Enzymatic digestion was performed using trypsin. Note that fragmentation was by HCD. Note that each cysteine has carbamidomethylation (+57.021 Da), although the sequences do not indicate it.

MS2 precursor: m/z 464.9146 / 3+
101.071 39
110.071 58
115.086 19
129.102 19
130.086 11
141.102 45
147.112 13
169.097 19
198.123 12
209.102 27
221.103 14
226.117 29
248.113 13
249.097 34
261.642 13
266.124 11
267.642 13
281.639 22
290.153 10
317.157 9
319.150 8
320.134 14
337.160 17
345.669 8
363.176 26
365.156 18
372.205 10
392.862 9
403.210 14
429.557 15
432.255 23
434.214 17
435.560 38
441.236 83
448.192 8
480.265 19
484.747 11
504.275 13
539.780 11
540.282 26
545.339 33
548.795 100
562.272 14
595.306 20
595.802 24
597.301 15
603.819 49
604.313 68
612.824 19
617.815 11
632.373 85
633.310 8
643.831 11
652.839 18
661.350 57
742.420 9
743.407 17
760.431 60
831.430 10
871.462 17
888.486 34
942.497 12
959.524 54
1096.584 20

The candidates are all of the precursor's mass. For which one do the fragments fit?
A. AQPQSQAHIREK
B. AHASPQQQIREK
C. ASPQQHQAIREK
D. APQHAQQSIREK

Candidate D. Matched b and y ions by option: 6 for A, 5 for B, 4 for C and 16 for D.

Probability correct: 99%
Ion assignments: 147.112 [y1], 432.255 [y3], 545.339 [y4], 632.373 [y5], 760.431 [y6], 888.486 [y7], 959.524 [y8], 480.265 [y8++], 1096.584 [y9], 548.795 [y9++], 612.824 [y10++], 661.350 [y11++], 441.236 [y11+++], 169.097 [b2], 434.214 [b4], 633.310 [b6], 317.157 [b6++], 129.102 [y1-H2O], 130.086 [y1-NH3], 742.420 [y6-H2O], 743.407 [y6-NH3], 372.205 [y6-NH3++], 871.462 [y7-NH3], 942.497 [y8-NH3], 540.282 [y9-NH3++], 603.819 [y10-H2O++], 604.313 [y10-NH3++], 652.839 [y11-NH3++], 141.102 [a2], 198.123 [int PQ-CO], 209.102 [int HA], 226.117 [int PQ], 266.124 [int QH], 337.160 [int QHA], 363.176 [int PQH], 562.272 [int PQHAQ], 101.071 [immonium Q], 110.071 [immonium H]